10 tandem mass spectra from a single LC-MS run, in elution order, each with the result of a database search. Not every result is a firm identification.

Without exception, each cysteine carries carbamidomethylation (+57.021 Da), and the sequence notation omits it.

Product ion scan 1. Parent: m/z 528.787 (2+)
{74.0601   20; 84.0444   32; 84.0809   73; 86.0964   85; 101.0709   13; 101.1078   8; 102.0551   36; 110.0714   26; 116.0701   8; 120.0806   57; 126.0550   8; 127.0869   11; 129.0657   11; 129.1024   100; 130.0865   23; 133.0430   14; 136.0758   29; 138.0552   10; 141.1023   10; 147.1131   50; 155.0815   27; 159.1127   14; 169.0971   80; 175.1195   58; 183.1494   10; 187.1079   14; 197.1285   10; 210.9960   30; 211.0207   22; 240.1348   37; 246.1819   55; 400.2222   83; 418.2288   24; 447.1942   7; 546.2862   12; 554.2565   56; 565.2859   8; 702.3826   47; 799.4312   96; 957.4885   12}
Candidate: VSAPGVQGDVK (very strong, 99%)
Modified residues: none
Bonds covered: 8 of 10
Taxon: Homo sapiens
Assignments: 84.04 = imm Q-NH3, 84.08 = imm K-NH3, 101.07 = imm Q, 101.11 = imm K, 127.09 = PG-CO internal, 129.10 = y1-H2O, 130.09 = y1-NH3, 147.11 = y1, 155.08 = PG internal, 159.11 = a2, 169.10 = b2-H2O, 187.11 = b2, 240.13 = b3-H2O, 246.18 = y2, 400.22 = y8++, 418.23 = y4, 546.29 = y5, 554.26 = PGVQGD internal, 702.38 = y7, 799.43 = y8, 957.49 = y10

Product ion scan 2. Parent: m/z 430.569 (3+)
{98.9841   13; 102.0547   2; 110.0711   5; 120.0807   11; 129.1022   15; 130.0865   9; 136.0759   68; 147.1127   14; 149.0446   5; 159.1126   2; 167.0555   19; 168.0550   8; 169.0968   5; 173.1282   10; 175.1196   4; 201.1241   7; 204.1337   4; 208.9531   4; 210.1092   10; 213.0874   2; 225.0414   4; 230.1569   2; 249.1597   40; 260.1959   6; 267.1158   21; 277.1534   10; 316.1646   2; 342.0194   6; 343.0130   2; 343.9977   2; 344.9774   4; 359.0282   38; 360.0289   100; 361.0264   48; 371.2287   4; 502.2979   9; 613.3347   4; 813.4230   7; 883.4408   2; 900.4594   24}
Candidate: YIIELNHM(ox)IK (strong, 90%)
Modified residues: oxidation on M8
Bonds covered: 4 of 9
Taxon: Homo sapiens
Assignments: 102.05 = imm E, 110.07 = imm H, 129.10 = y1-H2O, 130.09 = y1-NH3, 136.08 = imm Y, 147.11 = y1, 249.16 = a2, 260.20 = y2, 277.15 = b2, 883.44 = y7-NH3, 900.46 = y7

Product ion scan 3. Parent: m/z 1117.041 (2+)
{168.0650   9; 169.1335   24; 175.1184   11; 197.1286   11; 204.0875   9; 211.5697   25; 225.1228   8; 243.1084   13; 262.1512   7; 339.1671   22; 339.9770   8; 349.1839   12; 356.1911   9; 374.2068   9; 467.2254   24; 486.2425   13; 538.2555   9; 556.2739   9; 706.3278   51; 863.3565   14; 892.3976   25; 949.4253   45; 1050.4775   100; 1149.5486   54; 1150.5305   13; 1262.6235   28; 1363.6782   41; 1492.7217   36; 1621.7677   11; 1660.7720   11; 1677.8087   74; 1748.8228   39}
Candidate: ELNQAGQETLVTGWGYHSSR (very strong, 99%)
Modified residues: none
Bonds covered: 13 of 19
Taxon: Homo sapiens
Assignments: 175.12 = y1, 225.12 = b2-H2O, 243.11 = NQ internal, 262.15 = y2, 339.17 = b3-H2O, 349.18 = y3, 356.19 = LNQ internal, 467.23 = b4-H2O, 486.24 = y4, 556.27 = b5, 706.33 = y6, 949.43 = y8, 1050.48 = y9, 1149.55 = y10, 1262.62 = y11, 1363.68 = y12, 1492.72 = y13, 1660.77 = y15-NH3, 1677.81 = y15, 1748.82 = y16

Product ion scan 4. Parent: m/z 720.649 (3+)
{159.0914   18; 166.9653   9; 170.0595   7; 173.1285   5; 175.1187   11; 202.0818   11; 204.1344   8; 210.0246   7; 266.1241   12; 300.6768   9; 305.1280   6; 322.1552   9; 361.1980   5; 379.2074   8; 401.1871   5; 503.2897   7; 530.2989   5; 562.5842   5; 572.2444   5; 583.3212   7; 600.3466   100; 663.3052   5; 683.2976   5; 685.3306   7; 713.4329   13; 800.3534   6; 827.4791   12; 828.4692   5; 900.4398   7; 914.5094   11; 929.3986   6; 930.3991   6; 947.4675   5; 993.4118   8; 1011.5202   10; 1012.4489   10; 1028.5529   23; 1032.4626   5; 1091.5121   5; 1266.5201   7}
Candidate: WYQM(ox)GIVSWGEGCDRDGK (weak, 60%) or none of these (weak, 40%)
Assignments: 159.09 = imm W, 204.13 = y2, 322.16 = a2, 683.30 = y12++, 993.41 = y9, 1266.52 = y11

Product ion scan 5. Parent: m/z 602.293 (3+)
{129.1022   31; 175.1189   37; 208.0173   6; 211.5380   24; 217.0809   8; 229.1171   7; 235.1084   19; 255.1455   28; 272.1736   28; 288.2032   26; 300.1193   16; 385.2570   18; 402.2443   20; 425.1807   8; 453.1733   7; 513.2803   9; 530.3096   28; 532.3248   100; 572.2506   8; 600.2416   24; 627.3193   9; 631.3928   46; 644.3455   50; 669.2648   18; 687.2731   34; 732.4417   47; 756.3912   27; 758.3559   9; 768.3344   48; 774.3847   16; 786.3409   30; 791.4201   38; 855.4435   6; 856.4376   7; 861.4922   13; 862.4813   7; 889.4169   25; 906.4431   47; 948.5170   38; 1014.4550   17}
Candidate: AEDHFSVIDFNQNIR (very strong, 99%)
Modified residues: none
Bonds covered: 11 of 14
Taxon: Homo sapiens
Assignments: 175.12 = y1, 229.12 = ID internal, 235.11 = FS internal, 288.20 = y2, 402.24 = y3, 425.18 = a4, 453.17 = b4, 513.28 = y4-NH3, 530.31 = y4, 572.25 = a5, 600.24 = b5, 627.32 = y5-NH3, 644.35 = y5, 669.26 = b6-H2O, 687.27 = b6, 768.33 = b7-H2O, 774.38 = y6-NH3, 786.34 = b7, 791.42 = y6, 889.42 = y7-NH3, 906.44 = y7, 1014.46 = b9

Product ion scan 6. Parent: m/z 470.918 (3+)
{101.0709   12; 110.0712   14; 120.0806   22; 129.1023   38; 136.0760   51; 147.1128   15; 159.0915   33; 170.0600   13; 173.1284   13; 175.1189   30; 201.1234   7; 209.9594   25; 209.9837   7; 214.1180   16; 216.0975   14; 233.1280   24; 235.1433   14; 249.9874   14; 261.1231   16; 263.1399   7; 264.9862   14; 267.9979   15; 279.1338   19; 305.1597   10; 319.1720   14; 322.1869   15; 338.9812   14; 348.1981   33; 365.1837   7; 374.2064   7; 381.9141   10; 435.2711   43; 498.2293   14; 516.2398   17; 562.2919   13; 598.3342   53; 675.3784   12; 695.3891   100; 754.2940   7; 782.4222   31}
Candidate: VNSQSLSPYLFR (very strong, 99%)
Modified residues: none
Bonds covered: 8 of 11
Taxon: Homo sapiens
Assignments: 101.07 = imm Q, 120.08 = imm F, 136.08 = imm Y, 173.13 = SL-CO internal, 175.12 = y1, 201.12 = SL internal, 214.12 = b2, 216.10 = SQ internal, 233.13 = PY-CO internal, 261.12 = PY internal, 305.16 = y2-NH3, 322.19 = y2, 348.20 = y5++, 374.21 = PYL internal, 435.27 = y3, 498.23 = b5-H2O, 516.24 = b5, 598.33 = y4, 695.39 = y5, 782.42 = y6

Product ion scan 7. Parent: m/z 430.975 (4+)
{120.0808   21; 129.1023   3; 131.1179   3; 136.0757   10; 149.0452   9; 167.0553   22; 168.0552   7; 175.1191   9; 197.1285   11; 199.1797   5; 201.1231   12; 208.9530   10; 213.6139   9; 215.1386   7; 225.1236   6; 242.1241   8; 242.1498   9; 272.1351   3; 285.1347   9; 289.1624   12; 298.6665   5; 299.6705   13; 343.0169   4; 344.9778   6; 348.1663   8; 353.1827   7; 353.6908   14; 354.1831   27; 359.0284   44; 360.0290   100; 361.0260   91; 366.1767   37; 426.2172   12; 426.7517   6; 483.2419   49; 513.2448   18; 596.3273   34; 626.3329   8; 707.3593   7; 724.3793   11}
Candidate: DLHFLEELQLGHNR (very strong, 99%)
Modified residues: none
Bonds covered: 9 of 13
Taxon: Homo sapiens
Assignments: 120.08 = imm F, 175.12 = y1, 201.12 = a2, 213.61 = y3++, 242.12 = y4++, 242.15 = LQ internal, 272.14 = y2-NH3, 285.13 = HF internal, 289.16 = y2, 298.67 = y5++, 348.17 = b3-H2O, 354.18 = y6-NH3++, 366.18 = b3, 426.22 = y3, 483.24 = y4, 513.24 = b4, 596.33 = y5, 626.33 = b5, 707.36 = y6-NH3, 724.38 = y6

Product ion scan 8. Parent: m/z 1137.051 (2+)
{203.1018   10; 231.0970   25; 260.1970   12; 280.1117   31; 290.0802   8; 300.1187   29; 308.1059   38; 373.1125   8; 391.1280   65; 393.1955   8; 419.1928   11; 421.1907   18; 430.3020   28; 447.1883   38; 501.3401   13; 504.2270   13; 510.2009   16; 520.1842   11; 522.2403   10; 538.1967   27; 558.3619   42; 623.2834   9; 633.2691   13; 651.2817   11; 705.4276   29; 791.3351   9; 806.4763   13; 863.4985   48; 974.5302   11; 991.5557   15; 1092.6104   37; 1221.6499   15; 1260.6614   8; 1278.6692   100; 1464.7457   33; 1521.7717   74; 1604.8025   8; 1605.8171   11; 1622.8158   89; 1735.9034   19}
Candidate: TECFITGWGETQGTFGAGLLK (very strong, 99%)
Modified residues: only the fixed ones
Bonds covered: 17 of 20
Taxon: Homo sapiens
Assignments: 203.10 = a2, 231.10 = b2, 260.20 = y2, 280.11 = CF-CO internal, 290.08 = EC internal, 308.11 = CF internal, 391.13 = b3, 421.19 = CFI internal, 430.30 = y4, 501.34 = y5, 510.20 = a4, 520.18 = b4-H2O, 522.24 = CFIT internal, 538.20 = b4, 558.36 = y6, 623.28 = a5, 633.27 = b5-H2O, 651.28 = b5, 705.43 = y7, 791.34 = b7-H2O, 806.48 = y8, 863.50 = y9, 974.53 = y10-NH3, 991.56 = y10, 1092.61 = y11, 1221.65 = y12, 1260.66 = y13-H2O, 1278.67 = y13, 1464.75 = y14, 1521.77 = y15, 1604.80 = y16-H2O, 1605.82 = y16-H2O isotope, 1622.82 = y16, 1735.90 = y17

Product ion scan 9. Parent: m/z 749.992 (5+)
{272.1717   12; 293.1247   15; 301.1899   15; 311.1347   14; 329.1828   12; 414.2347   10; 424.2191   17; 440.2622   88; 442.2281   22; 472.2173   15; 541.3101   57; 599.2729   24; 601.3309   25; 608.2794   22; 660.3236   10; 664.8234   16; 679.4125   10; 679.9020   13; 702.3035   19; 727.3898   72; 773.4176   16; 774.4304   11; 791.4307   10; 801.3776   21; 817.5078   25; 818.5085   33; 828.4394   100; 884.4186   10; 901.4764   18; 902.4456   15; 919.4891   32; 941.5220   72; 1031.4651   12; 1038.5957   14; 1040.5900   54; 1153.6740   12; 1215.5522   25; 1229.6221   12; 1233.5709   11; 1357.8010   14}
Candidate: ATGVFTTLQPGSSIPPYNTEVTETTIVITWTPAPR (strong, 90%)
Modified residues: none
Bonds covered: 11 of 34
Taxon: Homo sapiens
Assignments: 272.17 = y2, 301.19 = a4, 329.18 = b4, 440.26 = y4, 442.23 = PGSSI internal, 472.22 = PPYN internal, 541.31 = y5, 727.39 = y6, 773.42 = b8-H2O, 791.43 = b8, 828.44 = y7, 901.48 = b9-H2O, 919.49 = b9, 941.52 = y8, 1040.59 = y9, 1153.67 = y10, 1229.62 = b13-H2O

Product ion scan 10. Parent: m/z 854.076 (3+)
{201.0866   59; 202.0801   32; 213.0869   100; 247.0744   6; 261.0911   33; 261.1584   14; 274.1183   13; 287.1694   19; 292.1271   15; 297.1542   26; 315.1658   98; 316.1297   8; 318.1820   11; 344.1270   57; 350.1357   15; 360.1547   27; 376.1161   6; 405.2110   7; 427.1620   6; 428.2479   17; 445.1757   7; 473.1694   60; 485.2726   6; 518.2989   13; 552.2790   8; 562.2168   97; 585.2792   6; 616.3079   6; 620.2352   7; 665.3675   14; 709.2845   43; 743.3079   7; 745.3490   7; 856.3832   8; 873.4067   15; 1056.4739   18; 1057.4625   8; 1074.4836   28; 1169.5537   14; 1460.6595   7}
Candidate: NSLLGMEGANSIFSGFLLFPDMEA (strong, 90%)
Modified residues: none
Bonds covered: 11 of 23
Taxon: Homo sapiens
Assignments: 201.09 = y2-H2O, 202.08 = b2, 213.09 = PD internal, 247.07 = DM internal, 261.09 = ME internal, 261.16 = IF internal, 274.12 = FSG-H2O internal, 287.17 = a3, 292.13 = FSG internal, 297.15 = b3-H2O, 315.17 = b3, 318.18 = GFL internal, 344.13 = PDM internal, 350.14 = y3, 360.15 = FPD internal, 376.12 = DME internal, 405.21 = IFSG internal, 428.25 = b4, 473.17 = PDME internal, 485.27 = b5, 562.22 = y5, 616.31 = b6, 709.28 = y6, 745.35 = b7, 856.38 = b9-NH3, 873.41 = b9, 1056.47 = b11-H2O, 1057.46 = b11-NH3, 1074.48 = b11, 1169.55 = b12-H2O, 1460.66 = b15-H2O

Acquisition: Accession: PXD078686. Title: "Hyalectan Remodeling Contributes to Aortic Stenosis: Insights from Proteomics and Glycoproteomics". Sample from Homo sapiens. Leaflets washed, sequential 0.5 M NaCl then 4 M GuHCl extraction; deglycosylation with PNGase F in H2 18O, reduction, alkylation, trypsin digestion, C18 cleanup; nanoLC-MS/MS data-dependent acquisition on Q Exactive HF. Recorded for this sample: material: aortic valve leaflet; extract: 4 M guanidine hydrochloride extract (core matrisome), deglycosylated. The proteins were cleaved with trypsin. MS/MS on Q Exactive HF, fragmentation by HCD.